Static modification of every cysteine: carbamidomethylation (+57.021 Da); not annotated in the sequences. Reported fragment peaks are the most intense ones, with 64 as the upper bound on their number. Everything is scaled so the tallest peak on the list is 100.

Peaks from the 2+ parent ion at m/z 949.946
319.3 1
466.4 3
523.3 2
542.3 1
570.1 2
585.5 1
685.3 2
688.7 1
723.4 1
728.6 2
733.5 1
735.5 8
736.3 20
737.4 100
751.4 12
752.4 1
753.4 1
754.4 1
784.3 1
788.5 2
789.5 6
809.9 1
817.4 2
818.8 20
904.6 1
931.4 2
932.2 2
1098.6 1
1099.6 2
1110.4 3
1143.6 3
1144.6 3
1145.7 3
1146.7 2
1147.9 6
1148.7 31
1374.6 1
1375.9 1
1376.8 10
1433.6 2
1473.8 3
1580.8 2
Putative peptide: FDYPPMPFDGFLFGSR[+6.0201]
Est. probability: 0.90
Other possibilities: none
Mods: a heavy SILAC label on R16; Formula: C86[13C]6H121N19O23S; Theoretical neutral mass: 1897.8805 Da; Share of listed intensity explained: 70%; Bond coverage: 5 of 15; Protein: Fatty acid synthase subunit beta (FAS1, P07149); Observed mass: 1897.877 Da; Order taken from the database: F1-D2, P5-M6, P7-D9, G10-R16
Peak assignments: y13-18(2+) = 728.6, y13(2+) = 737.4, b6 = 751.4, b6 M+1 = 752.4, y7 = 789.5, y14(2+) = 818.8, b9 = 1110.4, y10 = 1148.7, y12 = 1376.8, y13 = 1473.8

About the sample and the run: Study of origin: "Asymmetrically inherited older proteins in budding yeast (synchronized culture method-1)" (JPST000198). Sample: Saccharomyces cerevisiae. Sample details: material: mother cells; treatment: alpha-factor synchronization; time: one cell cycle after G1 release; fraction: fraction 2. Proteins were digested with trypsin. Instrument = LTQ Orbitrap. Fragment masses are of low resolution, good to about 0.5 m/z.